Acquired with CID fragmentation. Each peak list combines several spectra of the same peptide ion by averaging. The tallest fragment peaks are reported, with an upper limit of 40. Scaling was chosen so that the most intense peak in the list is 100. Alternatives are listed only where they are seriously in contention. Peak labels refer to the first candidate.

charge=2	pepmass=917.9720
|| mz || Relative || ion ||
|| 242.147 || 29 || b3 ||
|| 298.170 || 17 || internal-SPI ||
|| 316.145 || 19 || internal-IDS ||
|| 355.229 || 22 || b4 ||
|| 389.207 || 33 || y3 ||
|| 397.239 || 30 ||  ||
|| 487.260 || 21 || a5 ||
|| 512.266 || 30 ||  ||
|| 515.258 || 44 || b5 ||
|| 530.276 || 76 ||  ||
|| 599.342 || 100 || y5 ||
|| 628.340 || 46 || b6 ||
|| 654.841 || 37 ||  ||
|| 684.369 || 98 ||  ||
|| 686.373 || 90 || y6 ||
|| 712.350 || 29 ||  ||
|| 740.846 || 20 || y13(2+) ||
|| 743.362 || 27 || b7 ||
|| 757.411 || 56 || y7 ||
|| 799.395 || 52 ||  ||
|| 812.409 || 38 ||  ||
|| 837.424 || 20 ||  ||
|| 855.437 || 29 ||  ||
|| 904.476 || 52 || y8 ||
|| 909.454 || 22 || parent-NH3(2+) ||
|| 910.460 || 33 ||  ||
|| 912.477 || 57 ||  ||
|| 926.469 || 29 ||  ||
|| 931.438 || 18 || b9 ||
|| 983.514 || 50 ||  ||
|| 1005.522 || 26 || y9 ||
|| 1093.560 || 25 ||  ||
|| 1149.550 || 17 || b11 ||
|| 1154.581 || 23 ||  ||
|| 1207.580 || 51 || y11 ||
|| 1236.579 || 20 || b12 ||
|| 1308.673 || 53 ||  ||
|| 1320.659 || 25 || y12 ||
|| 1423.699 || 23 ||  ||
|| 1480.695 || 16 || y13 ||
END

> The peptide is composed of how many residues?
Peptide length = 17 residues.

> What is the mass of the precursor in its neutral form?
Multiplying (m/z − 1.00728) by 2 gives a neutral mass of 1833.929 Da.

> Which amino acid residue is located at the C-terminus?
It is lysine (K).

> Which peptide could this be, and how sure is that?
GALLC(cam)IDSTFASPINQK
Confidence in the match: firm, 99%
Competing matches: none found

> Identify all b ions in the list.
b3, b4, b5, b6, b7, b9, b11 and b12.

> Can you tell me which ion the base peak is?
The peak at m/z 599.342 comes from y5, that is, the last 5 residues (PINQK), charge 1+.

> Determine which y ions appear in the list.
y3, y5, y6, y7, y8, y9, y11, y12 and y13.

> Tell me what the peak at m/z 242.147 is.
Peak m/z 242.147 -> b3: the first 3 residues (GAL), charge 1+.